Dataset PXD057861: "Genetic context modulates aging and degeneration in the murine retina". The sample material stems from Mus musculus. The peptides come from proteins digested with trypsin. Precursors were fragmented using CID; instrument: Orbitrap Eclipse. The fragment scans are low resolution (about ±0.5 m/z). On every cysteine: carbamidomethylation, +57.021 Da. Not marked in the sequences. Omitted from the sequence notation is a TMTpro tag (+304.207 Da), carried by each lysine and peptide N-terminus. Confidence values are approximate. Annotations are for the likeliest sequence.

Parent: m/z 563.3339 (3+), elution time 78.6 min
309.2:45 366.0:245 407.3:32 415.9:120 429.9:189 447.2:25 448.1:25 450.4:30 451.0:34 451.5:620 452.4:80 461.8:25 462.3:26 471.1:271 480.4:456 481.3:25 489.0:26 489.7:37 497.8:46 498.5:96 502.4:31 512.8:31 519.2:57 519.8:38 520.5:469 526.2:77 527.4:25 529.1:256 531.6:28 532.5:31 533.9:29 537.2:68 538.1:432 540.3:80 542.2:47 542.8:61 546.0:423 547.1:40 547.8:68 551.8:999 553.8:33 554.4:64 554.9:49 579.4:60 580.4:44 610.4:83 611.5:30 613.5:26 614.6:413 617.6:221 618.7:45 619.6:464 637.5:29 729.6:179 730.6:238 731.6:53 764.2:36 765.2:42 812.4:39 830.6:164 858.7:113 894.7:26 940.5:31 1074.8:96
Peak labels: 451.5 [y1 +K]; 614.6 [y2 +Y]; 729.6 [y3 +D]; 830.6 [y4 +T]; 415.9 [y4++]; 617.6 [b3 +LQA]; 730.6 [b4 +L]; 366.0 [b4++]; 858.7 [b5 +Q]; 429.9 [b5++]; 1074.8 [b7 +TD]; 538.1 [b7++]; 619.6 [b8++ +Y]; 471.1 [y5-H2O++]; 529.1 [b7-H2O++]; 452.4 [y1 isotope]; 618.7 [b3 isotope]; 731.6 [b4 isotope]
Proposed sequence: LQALQTDYK, secure, 99%
Mods: only the fixed ones | Chemical formula: C64[13C]14H128N14[15N]4O22 | Calculated mass: 1686.9802 Da | Error: -0.2 ppm | Protein's organism: Mus musculus | Residues the ladder does not order: L1-A3